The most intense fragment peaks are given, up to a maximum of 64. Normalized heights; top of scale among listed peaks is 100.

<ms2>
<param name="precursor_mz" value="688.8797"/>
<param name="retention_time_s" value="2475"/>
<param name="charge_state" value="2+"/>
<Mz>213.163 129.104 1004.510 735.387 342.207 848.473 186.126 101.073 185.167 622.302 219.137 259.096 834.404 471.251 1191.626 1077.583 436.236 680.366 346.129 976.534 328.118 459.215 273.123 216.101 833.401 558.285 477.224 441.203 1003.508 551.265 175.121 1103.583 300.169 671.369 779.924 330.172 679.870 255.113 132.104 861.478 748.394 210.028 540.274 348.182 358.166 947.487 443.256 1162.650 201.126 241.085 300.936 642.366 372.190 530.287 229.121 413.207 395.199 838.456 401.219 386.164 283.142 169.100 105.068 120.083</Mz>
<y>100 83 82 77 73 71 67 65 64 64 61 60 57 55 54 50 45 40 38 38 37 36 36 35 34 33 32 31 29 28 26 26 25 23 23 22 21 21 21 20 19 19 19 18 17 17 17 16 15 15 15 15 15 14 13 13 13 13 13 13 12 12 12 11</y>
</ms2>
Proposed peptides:
* GKNTQLLADFNR (confidence 99%)
Modifications: none; Formula: C59H97N19O19; Calculated mass: 1375.7208 Da; Error: +17.4 ppm; Share of listed intensity explained: 35%; Bond coverage: 9 of 11; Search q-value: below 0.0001
Identified fragments: {"Q immonium": 101.073, "F immonium": 120.083, "b2-NH3": 169.100, "y1": 175.121, "b2": 186.126, "b3-NH3": 283.142, "b3": 300.169, "b4": 401.219, "y3": 436.236, "y9-H2O²⁺": 530.287, "y4": 551.265, "y5": 622.302, "b6": 642.366, "prec-H2O²⁺": 679.870, "prec-NH3²⁺": 680.366, "y6": 735.387, "y7": 848.473, "y8": 976.534, "y9": 1077.583, "y10": 1191.626}

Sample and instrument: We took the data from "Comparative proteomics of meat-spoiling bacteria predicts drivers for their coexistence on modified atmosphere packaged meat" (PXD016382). The sample: material: bacterial cells; medium: meat simulation medium; time: exponential growth phase. Protease: trypsin. How were the spectra acquired? On Q Exactive HF-X, using HCD.